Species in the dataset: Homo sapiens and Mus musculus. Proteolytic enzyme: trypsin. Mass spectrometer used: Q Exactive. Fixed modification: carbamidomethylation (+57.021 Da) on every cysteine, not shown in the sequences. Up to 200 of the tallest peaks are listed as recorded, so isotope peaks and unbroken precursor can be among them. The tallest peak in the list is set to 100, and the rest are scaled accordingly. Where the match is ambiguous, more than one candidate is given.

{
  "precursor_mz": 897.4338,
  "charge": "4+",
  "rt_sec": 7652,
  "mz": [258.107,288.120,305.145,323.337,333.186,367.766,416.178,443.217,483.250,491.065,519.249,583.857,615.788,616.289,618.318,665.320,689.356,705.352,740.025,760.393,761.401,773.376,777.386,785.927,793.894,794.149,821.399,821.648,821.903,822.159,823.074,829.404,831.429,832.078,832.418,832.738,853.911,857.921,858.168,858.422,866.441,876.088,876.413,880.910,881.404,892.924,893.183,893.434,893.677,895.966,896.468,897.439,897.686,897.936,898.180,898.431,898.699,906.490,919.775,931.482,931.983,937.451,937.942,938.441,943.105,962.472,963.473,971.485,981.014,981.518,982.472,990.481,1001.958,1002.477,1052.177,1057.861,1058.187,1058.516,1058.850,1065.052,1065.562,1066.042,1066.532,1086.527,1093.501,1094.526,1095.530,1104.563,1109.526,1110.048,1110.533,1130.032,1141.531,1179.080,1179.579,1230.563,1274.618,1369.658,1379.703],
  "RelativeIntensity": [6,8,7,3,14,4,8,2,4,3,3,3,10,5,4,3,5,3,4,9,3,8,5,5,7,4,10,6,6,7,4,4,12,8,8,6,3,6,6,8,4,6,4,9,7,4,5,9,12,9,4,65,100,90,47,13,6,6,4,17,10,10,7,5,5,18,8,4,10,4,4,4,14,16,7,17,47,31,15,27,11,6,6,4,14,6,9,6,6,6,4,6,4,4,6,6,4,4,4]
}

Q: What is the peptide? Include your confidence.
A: SAEQPEQKAATEVSKELSESQVHMMAAAVADGTR (confidence 99%)

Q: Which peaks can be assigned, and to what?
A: 288.120: b3 | 333.186: y3 | 416.178: b4 | 519.249: y5 | 615.788: y12(2+) | 616.289: y12(2+) isotope | 618.318: y6 | 665.320: y13(2+) | 689.356: y7 | 740.025: y21(3+) | 760.393: y8 | 761.401: y8 isotope | 831.429: y9 | 832.078: b23(3+) | 832.418: b23(3+) isotope | 880.910: y17(2+) | 881.404: y17(2+) isotope | 892.924: prec-18(4+) | 893.183: prec-17(4+) | 893.434: prec-17(4+) isotope | 893.677: prec-17(4+) 2nd isotope | 937.451: y18(2+) | 943.105: b26(3+) | 962.472: y10 | 963.473: y10 isotope | 982.472: y28(3+) | 990.481: b28(3+) | 1001.958: y19(2+) | 1057.861: y30(3+) | 1058.187: y30(3+) isotope | 1058.516: y30(3+) 2nd isotope | 1058.850: y30(3+) 3rd isotope | 1093.501: y11 | 1109.526: y21(2+) | 1141.531: b11 | 1179.080: b22(2+) | 1179.579: b22(2+) isotope | 1230.563: y12 | 1369.658: b13

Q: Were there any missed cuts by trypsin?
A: Total missed: 2 (after K8 and K15).

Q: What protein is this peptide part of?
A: A-kinase anchor protein 12 (AKAP12, Q02952, Homo sapiens), residues 868 to 901.